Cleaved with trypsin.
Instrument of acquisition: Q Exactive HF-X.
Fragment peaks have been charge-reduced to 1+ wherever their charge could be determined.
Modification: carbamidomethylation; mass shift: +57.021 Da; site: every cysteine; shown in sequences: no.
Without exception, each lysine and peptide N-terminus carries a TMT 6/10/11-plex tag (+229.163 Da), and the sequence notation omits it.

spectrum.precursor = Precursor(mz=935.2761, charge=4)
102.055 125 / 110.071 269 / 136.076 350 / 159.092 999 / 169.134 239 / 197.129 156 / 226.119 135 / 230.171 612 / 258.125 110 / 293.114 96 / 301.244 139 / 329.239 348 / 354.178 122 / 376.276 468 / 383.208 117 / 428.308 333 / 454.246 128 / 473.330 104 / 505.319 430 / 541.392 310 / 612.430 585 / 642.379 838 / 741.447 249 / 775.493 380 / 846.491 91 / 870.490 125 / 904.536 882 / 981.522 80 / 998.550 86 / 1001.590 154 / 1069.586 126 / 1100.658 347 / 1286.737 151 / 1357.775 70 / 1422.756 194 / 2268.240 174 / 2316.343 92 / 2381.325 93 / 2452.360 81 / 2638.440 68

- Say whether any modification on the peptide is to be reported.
  Modifications to report: none.

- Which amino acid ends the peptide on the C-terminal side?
  K = lysine.

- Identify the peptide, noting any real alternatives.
  VVLAYEPVWAIGTGKTATPQQAQEVHEK
Conf.: very high
Also possible: none found

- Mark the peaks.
  imm. E	102.055
imm. H	110.071
imm. Y	136.076
imm. W	159.092
internal PV-CO	169.134
internal PV	197.129
internal PQ	226.119
cleaved tag	230.171
internal WA	258.125
internal YE	293.114
a1	301.244
b1	329.239
internal PQQ	354.178
y1	376.276
internal PVW	383.208
b2	428.308
internal PVWA	454.246
y2	505.319
b3	541.392
b4	612.430
y3	642.379
y4	741.447
b5	775.493
y5	870.490
b6	904.536
y6-NH3	981.522
y6	998.550
b7	1001.590
y7	1069.586
b8	1100.658
b9	1286.737
b10	1357.775
y10	1422.756
y17	2268.240
b18	2316.343
y18	2381.325
y19	2452.360
y20	2638.440

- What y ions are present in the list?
  y1, y2, y3, y4, y5, y6, y7, y10, y17, y18, y19 and y20.

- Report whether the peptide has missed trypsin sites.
  1 altogether: after K15.

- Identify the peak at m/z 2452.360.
  At m/z 2452.360: y19, corresponding to the last 19 residues (AIGTGKTATPQQAQEVHEK), charge 1+.

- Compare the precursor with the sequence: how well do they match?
  The theoretical value, m/z 935.2763, yields a relative error of -0.2 ppm.